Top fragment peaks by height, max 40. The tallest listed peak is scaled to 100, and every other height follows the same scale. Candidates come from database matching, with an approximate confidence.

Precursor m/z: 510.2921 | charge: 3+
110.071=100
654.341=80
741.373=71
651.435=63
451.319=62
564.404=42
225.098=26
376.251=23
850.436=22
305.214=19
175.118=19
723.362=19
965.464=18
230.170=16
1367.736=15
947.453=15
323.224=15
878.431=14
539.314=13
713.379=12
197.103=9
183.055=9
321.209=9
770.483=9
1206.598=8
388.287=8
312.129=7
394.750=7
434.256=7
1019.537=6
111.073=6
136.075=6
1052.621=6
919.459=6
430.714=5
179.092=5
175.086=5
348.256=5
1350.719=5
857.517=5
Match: [+304.2071]-AYDSHSLK[+304.2071]
Estimated probability: 99%
Formula: C56[13C]14H111N13[15N]4O20
Error: +0.2 ppm
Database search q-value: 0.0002
From protein: ATP-dependent RNA helicase DDX18 (Ddx18, Q8K363)
Organism: Mus musculus
Neutral mass: 1527.854 Da
Fragment matches:
110.071=100 immonium H
654.341=80 b3
741.373=71 b4
651.435=63 y3
451.319=62 y1
564.404=42 y2
225.098=26 internal-SH
376.251=23 b1
850.436=22 a5
305.214=19 whole tag
175.118=19 n/a
723.362=19 b4-H2O
965.464=18 b6
230.170=16 n/a
1367.736=15 n/a
947.453=15 b6-H2O
323.224=15 n/a
878.431=14 b5
539.314=13 b2
713.379=12 a4
197.103=9 internal-SH-CO
183.055=9 n/a
321.209=9 n/a
770.483=9 y4-H2O
1206.598=8 n/a
388.287=8 n/a
312.129=7 internal-SHS
394.750=7 y4++
434.256=7 n/a
1019.537=6 n/a
111.073=6 immonium H M+1
136.075=6 immonium Y
1052.621=6 n/a
919.459=6 n/a
430.714=5 b5-H2O++
179.092=5 n/a
175.086=5 n/a
348.256=5 a1
1350.719=5 n/a
857.517=5 y5-H2O

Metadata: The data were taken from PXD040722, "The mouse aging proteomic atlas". Material from Mus musculus was analysed. The sample: strain: C57BL/6J; genotype: wild type; mixed in run: ages 6, 15, 24 and 30 months. The protease here was trypsin. Instrument = Orbitrap Fusion Lumos.